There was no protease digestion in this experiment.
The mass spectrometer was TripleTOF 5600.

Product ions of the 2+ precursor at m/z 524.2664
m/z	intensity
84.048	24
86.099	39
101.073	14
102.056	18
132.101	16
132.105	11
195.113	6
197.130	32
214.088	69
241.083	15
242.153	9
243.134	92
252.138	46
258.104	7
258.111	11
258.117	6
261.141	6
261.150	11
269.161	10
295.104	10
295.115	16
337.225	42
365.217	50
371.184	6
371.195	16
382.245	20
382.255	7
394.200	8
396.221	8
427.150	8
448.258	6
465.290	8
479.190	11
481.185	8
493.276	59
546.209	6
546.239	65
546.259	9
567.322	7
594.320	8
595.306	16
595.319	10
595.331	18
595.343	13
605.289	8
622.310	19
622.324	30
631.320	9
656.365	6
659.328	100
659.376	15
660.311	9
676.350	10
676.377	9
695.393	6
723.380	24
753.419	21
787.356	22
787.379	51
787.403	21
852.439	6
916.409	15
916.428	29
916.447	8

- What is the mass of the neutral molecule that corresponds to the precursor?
  Multiplying (m/z − 1.00728) by 2 gives a neutral mass of 1046.518 Da.

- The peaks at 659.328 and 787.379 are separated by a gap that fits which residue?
  The step is 128.051; glutamine (Q) has residue mass 128.059 and matches it.

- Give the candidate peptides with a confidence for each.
  FM(+15.99)PPGLQEL
How sure: 99%

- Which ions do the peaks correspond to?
  m/z 86.099: immonium L/I
m/z 101.073: immonium Q
m/z 102.056: immonium E
m/z 132.101: y1
m/z 243.134: y2-H2O
m/z 252.138: internal PPG
m/z 261.141: y2
m/z 295.115: b2
m/z 365.217: internal PPGL
m/z 371.195: y3-H2O
m/z 493.276: internal PPGLQ
m/z 546.239: b5
m/z 595.331: b6-CH4SO
m/z 622.324: internal PPGLQE
m/z 656.365: y6
m/z 659.328: b6
m/z 753.419: y7
m/z 787.379: b7
m/z 916.428: b8